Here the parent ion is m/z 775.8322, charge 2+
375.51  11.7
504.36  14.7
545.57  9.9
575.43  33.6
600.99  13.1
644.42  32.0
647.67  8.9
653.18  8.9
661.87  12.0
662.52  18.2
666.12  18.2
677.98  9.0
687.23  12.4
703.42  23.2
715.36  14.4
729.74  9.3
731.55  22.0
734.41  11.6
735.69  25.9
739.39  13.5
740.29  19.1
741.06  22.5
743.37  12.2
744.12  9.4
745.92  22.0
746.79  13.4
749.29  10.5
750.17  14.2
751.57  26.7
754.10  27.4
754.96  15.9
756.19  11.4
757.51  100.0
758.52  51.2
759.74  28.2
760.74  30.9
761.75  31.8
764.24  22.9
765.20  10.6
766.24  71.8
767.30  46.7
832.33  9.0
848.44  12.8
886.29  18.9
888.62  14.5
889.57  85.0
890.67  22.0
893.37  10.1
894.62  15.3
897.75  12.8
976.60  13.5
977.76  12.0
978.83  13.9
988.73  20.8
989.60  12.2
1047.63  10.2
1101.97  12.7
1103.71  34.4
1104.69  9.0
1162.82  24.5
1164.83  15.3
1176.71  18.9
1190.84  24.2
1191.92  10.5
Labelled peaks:
| m/z | ion |
|---|---|
| 375.51 | y3 +AER |
| 504.36 | y4 +E |
| 575.43 | y5 +A |
| 703.42 | y6 +Q |
| 889.57 | y8 +DA |
| 988.73 | y9 +V |
| 1103.71 | y10 +D |
| 1190.84 | y11 +S |
| 662.52 | b7 |
| 848.44 | b9 +DA |
| 976.60 | b10 +Q |
| 1047.63 | b11 +A |
| 1176.71 | b12 +E |
| 644.42 | b7-H2O |
| 890.67 | y8 isotope |
| 989.60 | y9 isotope |
| 1104.69 | y10 isotope |
| 1191.92 | y11 isotope |
Putative peptide: SDSASDVDAQAEAER
Chance of being right: 99%
PTMs: none; Formula: C59H95N19O30; Calculated mass: 1549.6492 Da; Bond coverage: 8 of 14; Order not shown by the fragments: S1-A4, D8-A9, A13-R15

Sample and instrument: This one is from Selaginella moellendorffii. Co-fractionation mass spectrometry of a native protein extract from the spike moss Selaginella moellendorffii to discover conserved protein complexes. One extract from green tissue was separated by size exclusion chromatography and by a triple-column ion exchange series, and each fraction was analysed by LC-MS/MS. Sample conditions: run type: fraction series; material: green tissue; extract: native protein extract, size exclusion chromatography; fraction: SEC fraction 26. The peptides come from proteins digested with trypsin. Spectrometer: Orbitrap Fusion Lumos. Fragment masses are of low resolution, good to about 0.5 m/z.